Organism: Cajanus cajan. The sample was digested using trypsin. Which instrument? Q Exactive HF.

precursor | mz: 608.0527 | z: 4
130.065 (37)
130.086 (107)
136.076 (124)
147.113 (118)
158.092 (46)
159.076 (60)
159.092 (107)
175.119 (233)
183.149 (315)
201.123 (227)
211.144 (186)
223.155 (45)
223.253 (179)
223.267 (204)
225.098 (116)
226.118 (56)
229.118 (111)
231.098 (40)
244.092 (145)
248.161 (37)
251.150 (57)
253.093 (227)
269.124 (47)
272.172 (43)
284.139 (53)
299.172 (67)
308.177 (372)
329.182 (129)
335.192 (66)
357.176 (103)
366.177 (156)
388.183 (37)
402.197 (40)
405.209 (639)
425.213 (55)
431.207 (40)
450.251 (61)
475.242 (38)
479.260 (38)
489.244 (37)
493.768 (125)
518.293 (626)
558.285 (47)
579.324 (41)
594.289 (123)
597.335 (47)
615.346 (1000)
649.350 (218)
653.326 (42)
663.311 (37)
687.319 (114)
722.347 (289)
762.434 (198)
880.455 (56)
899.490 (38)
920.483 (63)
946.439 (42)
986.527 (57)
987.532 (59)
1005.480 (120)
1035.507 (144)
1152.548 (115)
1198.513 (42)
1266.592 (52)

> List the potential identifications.
GADILHDPWFNKDTGFPLTER (firm, 99%)

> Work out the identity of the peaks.
| m/z | ion |
|---|---|
| 615.35 | y5 |
| 405.21 | y3 |
| 518.29 | y4 |
| 308.18 | y5 2+ |
| 183.15 | internal PL-CO |
| 722.35 | b7 |
| 175.12 | y1 |
| 201.12 | internal DI-CO |
| 253.09 | internal HD |
| 211.14 | internal PL |
| 366.18 | internal LHD |
| 244.09 | b3 |
| 1035.51 | y9 |
| 329.18 | a4 |
| 1005.48 | b9 |
| 225.10 | internal HD-CO |
| 1152.55 | b10 |
| 229.12 | internal DI |
| 159.09 | immonium W |
| 357.18 | b4 |
| 299.17 | y5-H2O 2+ |
| 920.48 | y8 |
| 159.08 | internal TG |
| 251.15 | internal LH |
| 284.14 | internal PW |
| 1266.59 | b11 |
| 597.34 | y5-H2O |
| 158.09 | y1-NH3 |
| 223.16 | internal LH-CO |
| 231.10 | internal TE |
| 402.20 | internal KDTG |
| 431.21 | internal PWF |
| 479.26 | internal DILH |
| 388.18 | y3-NH3 |

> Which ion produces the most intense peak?
For m/z 615.346, the assignment is y5: the last 5 residues (PLTER), charge 1+.